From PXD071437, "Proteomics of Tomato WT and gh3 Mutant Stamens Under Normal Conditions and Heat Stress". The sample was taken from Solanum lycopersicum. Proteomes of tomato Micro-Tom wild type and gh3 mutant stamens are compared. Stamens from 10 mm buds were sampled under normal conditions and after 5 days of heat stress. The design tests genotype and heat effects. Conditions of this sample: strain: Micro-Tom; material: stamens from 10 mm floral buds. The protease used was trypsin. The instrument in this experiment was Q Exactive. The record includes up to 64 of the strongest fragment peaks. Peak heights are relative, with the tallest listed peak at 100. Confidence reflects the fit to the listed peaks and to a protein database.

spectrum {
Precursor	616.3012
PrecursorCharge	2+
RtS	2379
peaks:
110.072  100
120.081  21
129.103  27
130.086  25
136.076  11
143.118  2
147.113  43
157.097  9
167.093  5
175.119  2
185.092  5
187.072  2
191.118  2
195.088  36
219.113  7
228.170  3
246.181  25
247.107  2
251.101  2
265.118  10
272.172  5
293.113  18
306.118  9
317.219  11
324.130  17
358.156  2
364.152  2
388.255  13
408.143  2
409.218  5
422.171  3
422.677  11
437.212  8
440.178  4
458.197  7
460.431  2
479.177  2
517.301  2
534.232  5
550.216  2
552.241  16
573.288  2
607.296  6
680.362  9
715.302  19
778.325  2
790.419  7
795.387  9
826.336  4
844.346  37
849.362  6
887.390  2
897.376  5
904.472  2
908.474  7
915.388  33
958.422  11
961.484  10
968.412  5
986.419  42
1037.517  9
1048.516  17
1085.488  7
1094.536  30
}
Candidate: HGEIDYEAAVK (confidence 99%)
PTMs: none | Precursor error: -0.2 ppm | Backbone bonds with an ion: 10 of 10 | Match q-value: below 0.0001 | From protein: 26S proteasomal subunit RPT4a (RPT4a, A0A3Q7ETU0) | Taxon: Solanum lycopersicum | Neutral mass: 1230.588 Da
Explained peaks:
* 110.072 = imm H
* 147.113 = y1
* 986.419 = b9
* 844.346 = b7
* 195.088 = b2
* 915.388 = b8
* 1094.536 = y10
* 129.103 = y1-H2O
* 130.086 = y1-NH3
* 246.181 = y2
* 715.302 = b6
* 293.113 = int(YE)
* 324.130 = b3
* 552.241 = b5
* 388.255 = y4
* 317.219 = y3
* 422.677 = b7 2+
* 136.076 = imm Y
* 958.422 = a9
* 265.118 = int(YE-CO)
* 680.362 = y6
* 1037.517 = y9
* 795.387 = y7
* 306.118 = b3-H2O
* 437.212 = b4
* 458.197 = b8 2+
* 908.474 = y8
* 1085.488 = b10
* 607.296 = p-H2O 2+
* 897.376 = b8-H2O
* 409.218 = a4
* 968.412 = b9-H2O
* 534.232 = b5-H2O
* 167.093 = a2
* 826.336 = b7-H2O
* 228.170 = y2-H2O
* 517.301 = y5
* 408.143 = int(DYE)
* 358.156 = b6 2+
* 479.177 = int(DYEA)
* 887.390 = a8
* 364.152 = int(YEA)
* 187.072 = int(GE)